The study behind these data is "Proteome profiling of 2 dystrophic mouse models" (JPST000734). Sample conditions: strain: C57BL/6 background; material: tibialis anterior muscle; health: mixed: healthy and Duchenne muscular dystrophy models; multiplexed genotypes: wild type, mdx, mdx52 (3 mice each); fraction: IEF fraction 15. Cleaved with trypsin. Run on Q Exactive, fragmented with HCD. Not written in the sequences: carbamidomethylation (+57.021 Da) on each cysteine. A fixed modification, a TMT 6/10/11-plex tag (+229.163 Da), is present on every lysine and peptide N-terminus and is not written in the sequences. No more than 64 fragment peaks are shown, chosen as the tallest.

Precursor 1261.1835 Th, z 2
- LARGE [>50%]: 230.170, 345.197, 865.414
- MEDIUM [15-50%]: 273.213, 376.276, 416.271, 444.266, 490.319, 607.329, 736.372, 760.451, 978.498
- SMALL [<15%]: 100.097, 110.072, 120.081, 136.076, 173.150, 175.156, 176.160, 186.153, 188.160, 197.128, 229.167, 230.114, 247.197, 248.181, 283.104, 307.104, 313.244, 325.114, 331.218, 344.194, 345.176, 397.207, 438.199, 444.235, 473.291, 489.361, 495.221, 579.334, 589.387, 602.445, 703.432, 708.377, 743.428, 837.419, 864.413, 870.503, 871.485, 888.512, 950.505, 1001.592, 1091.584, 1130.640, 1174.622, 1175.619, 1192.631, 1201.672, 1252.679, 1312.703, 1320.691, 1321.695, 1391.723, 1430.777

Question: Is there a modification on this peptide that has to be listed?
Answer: Modifications to report: none.

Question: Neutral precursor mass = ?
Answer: Taking the proton mass 1.00728 off the m/z and then multiplying by 2 gives 2520.352 Da.

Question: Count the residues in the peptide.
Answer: Residue count: 18.

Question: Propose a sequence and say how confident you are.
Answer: DVYEELLTQAEIQGNVNK
Match probability: 99%

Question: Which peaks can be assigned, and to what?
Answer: immonium Y = 136.076; internal-TQ = 230.114; whole tag = 230.170; b1+ = 345.197; y1+ = 376.276; a2+ = 416.271; b2+ = 444.266; y2-NH3+ = 473.291; y2+ = 490.319; a3+ = 579.334; y3+ = 589.387; b3+ = 607.329; y4+ = 703.432; a4+ = 708.377; b4+ = 736.372; y5-NH3+ = 743.428; y5+ = 760.451; a5+ = 837.419; b5+ = 865.414; y6-NH3+ = 871.485; y6+ = 888.512; a6+ = 950.505; b6+ = 978.498; y7+ = 1001.592; b7+ = 1091.584; y8+ = 1130.640; b8-H2O+ = 1174.622; b8-H2O+ isotope = 1175.619; b8+ = 1192.631; y9+ = 1201.672; precursor-NH3++ = 1252.679; y10-NH3+ = 1312.703; b9+ = 1320.691; b9+ isotope = 1321.695; b10+ = 1391.723; y11+ = 1430.777

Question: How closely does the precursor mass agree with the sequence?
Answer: With a calculated m/z of 1261.1811, the error comes to +1.9 ppm.

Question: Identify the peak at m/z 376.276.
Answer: Identity of m/z 376.276: y1+ - the last residue (K), charge 1+.